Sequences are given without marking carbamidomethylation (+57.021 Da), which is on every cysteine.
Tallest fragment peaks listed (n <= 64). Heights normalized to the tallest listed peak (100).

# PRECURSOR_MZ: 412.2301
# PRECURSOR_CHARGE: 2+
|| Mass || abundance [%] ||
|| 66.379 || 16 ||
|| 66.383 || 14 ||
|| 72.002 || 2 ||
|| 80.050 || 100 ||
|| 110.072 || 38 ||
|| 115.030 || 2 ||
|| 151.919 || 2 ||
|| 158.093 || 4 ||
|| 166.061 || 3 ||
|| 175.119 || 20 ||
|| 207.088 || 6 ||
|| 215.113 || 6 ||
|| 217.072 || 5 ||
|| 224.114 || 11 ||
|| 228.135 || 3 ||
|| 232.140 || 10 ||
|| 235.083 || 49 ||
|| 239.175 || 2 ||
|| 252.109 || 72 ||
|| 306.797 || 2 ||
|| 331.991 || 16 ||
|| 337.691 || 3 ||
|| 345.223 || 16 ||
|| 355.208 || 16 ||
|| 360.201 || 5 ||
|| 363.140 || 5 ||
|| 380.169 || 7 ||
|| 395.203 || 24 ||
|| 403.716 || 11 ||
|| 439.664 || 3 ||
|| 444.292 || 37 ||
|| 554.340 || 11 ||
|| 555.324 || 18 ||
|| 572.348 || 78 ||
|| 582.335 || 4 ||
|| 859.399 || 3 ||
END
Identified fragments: {"y1": 175.119, "y2": 232.140, "y3": 345.223, "y4": 444.292, "y5": 572.348, "y6++": 355.208, "b2": 252.109, "b3": 380.169, "y1-NH3": 158.093, "y2-NH3": 215.113, "y5-NH3": 555.324, "b2-NH3": 235.083, "b3-NH3": 363.140, "a2": 224.114, "parent-NH3++": 403.716, "int. QV": 228.135, "immonium H": 110.072}
Putative peptide: NHQVIGR
ID confidence: 99%
Molecular formula: C34H58N14O10; Monoisotopic mass: 822.4460 Da; Precursor error: -0.5 ppm; Bonds covered: 6 of 6; Source protein: Putative 4Fe-4S ferredoxin iron-sulfur binding domain protein (NVIE_023810, A0A060HU55); Taxon: Nitrososphaera viennensis

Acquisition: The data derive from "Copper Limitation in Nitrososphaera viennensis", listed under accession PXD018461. Material from Nitrososphaera viennensis EN76 was analysed. Recorded for this sample: strain: EN76; material: cells; treatment: copper limitation (TETA chelator); time: 13 days; extract: TRIzol protein extract. Enzymatic digestion was performed using trypsin. Spectrometer: Q Exactive Plus. Note that fragments of known charge are reported as if singly charged.